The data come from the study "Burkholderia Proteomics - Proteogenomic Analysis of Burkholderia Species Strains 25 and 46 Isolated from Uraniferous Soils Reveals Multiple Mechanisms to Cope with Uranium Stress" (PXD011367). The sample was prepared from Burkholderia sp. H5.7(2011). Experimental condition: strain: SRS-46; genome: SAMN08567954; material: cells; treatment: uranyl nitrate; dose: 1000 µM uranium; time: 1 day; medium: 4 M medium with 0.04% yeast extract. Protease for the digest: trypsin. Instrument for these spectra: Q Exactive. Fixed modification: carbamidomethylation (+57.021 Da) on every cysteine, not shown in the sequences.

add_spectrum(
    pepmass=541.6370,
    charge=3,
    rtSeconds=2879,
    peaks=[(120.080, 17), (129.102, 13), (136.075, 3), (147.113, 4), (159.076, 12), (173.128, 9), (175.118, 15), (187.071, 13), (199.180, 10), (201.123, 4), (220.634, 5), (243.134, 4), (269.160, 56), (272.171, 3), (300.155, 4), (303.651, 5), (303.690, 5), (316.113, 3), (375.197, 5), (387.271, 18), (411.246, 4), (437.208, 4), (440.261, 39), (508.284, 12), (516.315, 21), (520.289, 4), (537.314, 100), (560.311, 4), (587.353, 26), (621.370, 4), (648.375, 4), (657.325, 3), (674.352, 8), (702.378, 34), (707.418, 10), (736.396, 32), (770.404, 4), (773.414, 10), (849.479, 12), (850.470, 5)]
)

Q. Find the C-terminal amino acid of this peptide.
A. The residue is arginine (R).

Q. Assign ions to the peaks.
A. 175.118 (y1 +R) | 272.171 (y2 +P) | 440.261 (y4 +PA) | 220.634 (y4 2+) | 537.314 (y5 +P) | 269.160 (y5 2+) | 707.418 (y7 +GI) | 560.311 (b5) | 674.352 (b6 +N) | 520.289 (y5-NH3) | 657.325 (b6-NH3) | 770.404 (b7-NH3) | 199.180 (a2) | 159.076 (internal-GE-CO) | 187.071 (internal-GE) | 243.134 (internal-LE) | 300.155 (internal-LGE) | 120.080 (immonium F)

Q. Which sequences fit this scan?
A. LLGEFNLEGIPPAPR
Estimated probability: 99%

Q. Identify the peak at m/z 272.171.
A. m/z 272.171 is identified as y2, representing the last 2 residues (PR), charge 1+.

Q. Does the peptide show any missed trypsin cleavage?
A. Missed sites: 0.

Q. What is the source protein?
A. Chaperone protein DnaK (dnaK, P42373, Burkholderia cepacia), residues 454 to 468 (shared; other genes: 1).

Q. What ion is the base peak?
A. Assignment for m/z 537.314: y5, i.e. the last 5 residues (PPAPR), charge 1+.